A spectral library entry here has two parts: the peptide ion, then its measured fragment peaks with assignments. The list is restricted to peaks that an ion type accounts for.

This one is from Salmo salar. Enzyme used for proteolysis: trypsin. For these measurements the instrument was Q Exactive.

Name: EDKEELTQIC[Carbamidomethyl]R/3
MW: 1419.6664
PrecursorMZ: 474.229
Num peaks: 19
158.092 8 y1-NH3
175.119 41 y1
230.113 11 TQ internal
244.130 6 DK internal
318.122 27 y2-NH3
335.149 62 y2
355.162 15 b3-H2O
414.196 11 b7-H2O^2+
448.232 100 y3
484.203 33 b4-H2O
559.265 60 y4-NH3
576.291 84 y4
613.244 42 b5-H2O
631.256 18 b5
677.339 48 y5
726.326 18 b6-H2O
744.337 7 b6
827.377 2 b7-H2O
955.430 1 b8-H2O
P(correct): 0.99

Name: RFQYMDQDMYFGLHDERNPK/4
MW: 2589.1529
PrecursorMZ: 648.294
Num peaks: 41
219.080 7 MD-CO internal
244.165 18 y2
247.075 15 MD internal
253.093 6 HD internal
267.116 16 YM-CO internal
283.143 11 YF-CO internal
295.112 8 YM internal
304.176 14 b2
311.138 6 YF internal
359.119 18 DQD internal
368.159 9 YFG internal
404.241 13 a3
410.136 9 YMD internal
432.235 75 b3
439.711 6 y7-NH3^2+
448.223 22 y7^2+
504.762 7 y8^2+
514.310 14 y4
533.275 34 y9^2+
567.303 72 a4
578.272 13 b4-NH3
595.298 100 b4
598.297 8 y10-NH3^2+
606.808 53 y10^2+
626.326 8 y5-NH3
643.351 42 y5
688.340 38 y11^2+
698.344 23 a5
726.338 40 b5
741.352 7 y6-NH3
753.860 29 y12^2+
758.378 26 y6
811.373 27 y13^2+
841.366 45 b6
866.888 21 y14-NH3^2+
878.411 7 y7-NH3
895.436 35 y7
932.912 11 y15^2+
1065.542 24 y9
1084.450 36 b8
1212.611 16 y10
P(correct): 0.99

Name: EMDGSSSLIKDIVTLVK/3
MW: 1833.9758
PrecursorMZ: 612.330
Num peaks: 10
233.096 86 a2
243.080 86 b2-H2O
246.181 95 y2
559.384 49 y5
614.897 34 y11^2+
658.412 50 y12^2+
730.445 53 y14^2+
787.491 79 y7
915.588 100 y8
1028.671 51 y9
P(correct): 0.99